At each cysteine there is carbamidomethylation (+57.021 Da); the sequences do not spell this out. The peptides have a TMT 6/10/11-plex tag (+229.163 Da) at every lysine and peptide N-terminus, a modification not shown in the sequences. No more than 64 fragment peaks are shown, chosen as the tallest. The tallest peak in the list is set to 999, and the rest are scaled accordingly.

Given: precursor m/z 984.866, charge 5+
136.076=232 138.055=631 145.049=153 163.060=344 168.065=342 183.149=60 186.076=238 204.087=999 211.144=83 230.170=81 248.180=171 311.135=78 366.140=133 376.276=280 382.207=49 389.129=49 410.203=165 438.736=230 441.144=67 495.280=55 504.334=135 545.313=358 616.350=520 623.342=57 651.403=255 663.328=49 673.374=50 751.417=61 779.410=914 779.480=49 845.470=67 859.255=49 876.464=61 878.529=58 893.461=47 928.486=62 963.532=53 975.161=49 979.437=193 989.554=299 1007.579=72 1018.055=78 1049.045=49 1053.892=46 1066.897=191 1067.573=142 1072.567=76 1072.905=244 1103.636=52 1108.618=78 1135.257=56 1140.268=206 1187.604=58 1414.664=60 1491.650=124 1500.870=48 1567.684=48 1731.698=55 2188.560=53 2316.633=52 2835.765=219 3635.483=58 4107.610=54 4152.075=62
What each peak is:
y1 +K: 376.276
y2 +Q: 504.334
y3 +F: 651.403
y5 +VQ: 878.529
y6 +E: 1007.579
y7 +T: 1108.618
y8^2 +H: 623.342
b3 +SLD: 545.313
b4 +A: 616.350
b5 +Y: 779.410
b6 +P: 876.464
b7 +I: 989.554
y6-H2O^2: 495.280
a5: 751.417
ox HexNAc fragment: 138.055
ox HexNAc-2H2O: 168.065
ox HexNAc-H2O: 186.076
ox HexNAc: 204.087
ox HexHexNAc: 366.140
Y0^3: 1072.567
Y1^3: 1140.268
internal PI-CO: 183.149
internal PI: 211.144
Imm-Y: 136.076
tag ion: 230.170
Y0^3 isotope: 1072.905
Match: SLDAYPILNQAQALEN[Glycan:HexNAc2Hex8]HTEVQFQK isolated at M+2
Match probability: 90%
Alternatives: none
PTMs: an N-glycan of composition HexNAc2Hex8 on N16
Elemental formula: C202[13C]8H335N37[15N]2O94
Share of listed intensity explained: 65%
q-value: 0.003
From protein: Integrin alpha-3 (ITGA3, P26006)
Taxon: Homo sapiens
Measured neutral mass: 4919.294 Da (M+2 peak)

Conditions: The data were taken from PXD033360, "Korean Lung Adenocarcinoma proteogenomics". Organism(s): Homo sapiens. Conditions of this sample: material: lung tissue; clinical group: never-smoker lung adenocarcinoma without EGFR or ALK alteration; extract: tryptic peptides, high-pH reversed-phase fraction, global proteome; fraction: 12. Peptides were produced with trypsin as the protease. Data were collected with HCD fragmentation on Q Exactive.